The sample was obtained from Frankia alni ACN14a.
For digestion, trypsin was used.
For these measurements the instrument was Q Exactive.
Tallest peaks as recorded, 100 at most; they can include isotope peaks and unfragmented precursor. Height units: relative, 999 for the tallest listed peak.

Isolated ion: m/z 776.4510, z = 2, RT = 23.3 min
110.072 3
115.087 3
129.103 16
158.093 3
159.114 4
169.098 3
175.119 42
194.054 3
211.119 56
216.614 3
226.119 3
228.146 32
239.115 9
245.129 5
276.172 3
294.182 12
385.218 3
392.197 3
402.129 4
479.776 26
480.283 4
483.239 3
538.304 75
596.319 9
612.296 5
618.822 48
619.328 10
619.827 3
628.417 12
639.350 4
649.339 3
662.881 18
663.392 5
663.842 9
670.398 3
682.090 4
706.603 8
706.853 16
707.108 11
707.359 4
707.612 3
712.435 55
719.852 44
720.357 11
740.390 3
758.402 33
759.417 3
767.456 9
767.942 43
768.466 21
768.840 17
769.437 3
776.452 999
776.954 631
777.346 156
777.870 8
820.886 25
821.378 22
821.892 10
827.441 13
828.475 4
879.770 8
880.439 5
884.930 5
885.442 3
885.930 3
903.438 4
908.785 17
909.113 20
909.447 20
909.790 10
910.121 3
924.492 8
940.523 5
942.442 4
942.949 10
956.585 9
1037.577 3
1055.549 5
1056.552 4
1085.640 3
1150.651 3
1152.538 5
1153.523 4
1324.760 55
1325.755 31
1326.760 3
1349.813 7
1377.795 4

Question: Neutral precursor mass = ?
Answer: The neutral mass is 1550.887 Da, from (m/z − 1.00728) × 2.

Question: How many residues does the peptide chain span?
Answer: Peptide length = 15 residues.

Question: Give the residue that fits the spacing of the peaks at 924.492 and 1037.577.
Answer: The residue matching the gap of 113.085 is leucine or isoleucine (L/I), residue mass 113.084.

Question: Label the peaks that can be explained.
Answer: 175.119 = y1 +R | 628.417 = y6 | 956.585 = y9 +KAE | 1085.640 = y10 +E | 1324.760 = y13 +PAA | 662.881 = y13^2+ | 228.146 = b2 +AR | 596.319 = b6 | 924.492 = b9 +KAE | 1037.577 = b10 +I | 1150.651 = b11 +I | 1377.795 = b14 +AGV | 158.093 = y1-NH3 | 385.218 = y4-NH3 | 211.119 = b2-NH3 | 767.456 = prec-H2O^2+ | 767.942 = prec-NH3^2+ | 776.452 = prec^2+ | 776.954 = prec^2+ 13C | 1325.755 = y13 13C | 1326.760 = y13 13C2

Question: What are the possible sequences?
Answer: ARPAAEKAEIIAGVR [0.99]

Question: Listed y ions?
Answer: y1, y6, y9, y10 and y13.

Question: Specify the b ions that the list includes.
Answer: b2, b6, b9, b10, b11 and b14.

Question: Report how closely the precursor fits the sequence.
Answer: The expected m/z is 776.4519, making the error -1.2 ppm.